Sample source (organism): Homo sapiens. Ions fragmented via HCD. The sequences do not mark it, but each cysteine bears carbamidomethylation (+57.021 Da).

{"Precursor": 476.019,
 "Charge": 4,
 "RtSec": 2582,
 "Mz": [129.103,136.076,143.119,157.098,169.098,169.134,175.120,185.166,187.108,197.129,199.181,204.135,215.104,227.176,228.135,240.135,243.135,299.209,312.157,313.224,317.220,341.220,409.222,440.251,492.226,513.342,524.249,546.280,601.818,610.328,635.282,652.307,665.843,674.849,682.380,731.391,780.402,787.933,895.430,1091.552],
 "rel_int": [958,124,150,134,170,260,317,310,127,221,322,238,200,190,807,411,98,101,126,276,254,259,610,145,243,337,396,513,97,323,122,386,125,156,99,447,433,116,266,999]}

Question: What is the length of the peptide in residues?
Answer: Length: 17 residues.

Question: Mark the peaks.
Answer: y9 (1091.552), a2 (129.103), GGL internal (228.135), y3 (409.222), y9^2 (546.280), y12^2 (731.391), y6 (780.402), y4 (524.249), y5 (652.307), y10^2 (610.328), LI-CO internal (199.181), y1 (175.120), y7 (895.430), PV-CO internal (169.134), GGLI internal (341.220), PV internal (197.129), VD internal (215.104), LI internal (227.176), y11^2 (674.849), KPVD internal (440.251), b2 (157.098), VD-CO internal (187.108), PVD internal (312.157), y11-H2O^2 (665.843), Y immonium (136.076), y5-NH3 (635.282), y13^2 (787.933), LE internal (243.135), y10-NH3^2 (601.818)

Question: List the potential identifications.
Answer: VGGLILEKPVDKQDAYR (almost certain)

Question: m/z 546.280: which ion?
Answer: Ion: y9^2. m/z: 546.280. Corresponds to the last 9 residues (PVDKQDAYR), charge 2+.

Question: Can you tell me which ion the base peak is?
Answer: Ion y9 is the peak at m/z 1091.552: the last 9 residues (PVDKQDAYR), charge 1+.

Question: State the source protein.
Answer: Probable bifunctional dTTP/UTP pyrophosphatase/methyltransferase protein (ASMTL, O95671), residues 93 to 109.